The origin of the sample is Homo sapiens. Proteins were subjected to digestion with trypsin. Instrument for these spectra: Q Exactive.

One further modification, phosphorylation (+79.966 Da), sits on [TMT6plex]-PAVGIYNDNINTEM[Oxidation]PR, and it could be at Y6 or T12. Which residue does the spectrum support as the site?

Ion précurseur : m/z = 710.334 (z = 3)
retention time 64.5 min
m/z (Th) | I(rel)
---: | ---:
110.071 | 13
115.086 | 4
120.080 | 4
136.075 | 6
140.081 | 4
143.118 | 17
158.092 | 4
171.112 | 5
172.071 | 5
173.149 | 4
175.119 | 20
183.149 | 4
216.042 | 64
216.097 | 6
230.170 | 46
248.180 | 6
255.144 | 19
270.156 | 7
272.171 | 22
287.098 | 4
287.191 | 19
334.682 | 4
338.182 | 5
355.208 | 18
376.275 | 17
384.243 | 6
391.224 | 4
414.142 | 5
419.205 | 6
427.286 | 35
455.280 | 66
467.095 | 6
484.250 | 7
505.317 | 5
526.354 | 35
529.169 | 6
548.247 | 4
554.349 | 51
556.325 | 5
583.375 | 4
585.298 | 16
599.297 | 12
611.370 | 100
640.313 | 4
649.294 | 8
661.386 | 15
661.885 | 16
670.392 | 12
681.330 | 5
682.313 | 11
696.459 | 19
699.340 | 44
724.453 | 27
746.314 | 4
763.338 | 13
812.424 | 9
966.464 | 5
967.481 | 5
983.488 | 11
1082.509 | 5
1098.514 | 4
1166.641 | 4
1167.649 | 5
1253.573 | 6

Assigned site Y6: [TMT6plex]-PAVGIY[Phospho]NDNINTEM[Oxidation]PR. Compatible with y5 at 649.294, y6 at 763.338 and b9 at 1253.573: Y6. Not compatible: T12.

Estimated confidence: strong
What each peak is: 216.04 imm Y(ph); 554.35 b4; 230.17 whole tag; 699.34 y6-CH4SO; 526.35 a4; 272.17 y2; 175.12 y1; 255.14 y2-NH3; 355.21 y3-CH4SO; 585.30 y5-CH4SO; 763.34 y6; 812.42 y7-CH4SO; 649.29 y5; 484.25 y4-CH4SO; 136.08 imm Y; 1253.57 b9; 419.21 y3; 548.25 y4; 746.31 y6-NH3; 158.09 y1-NH3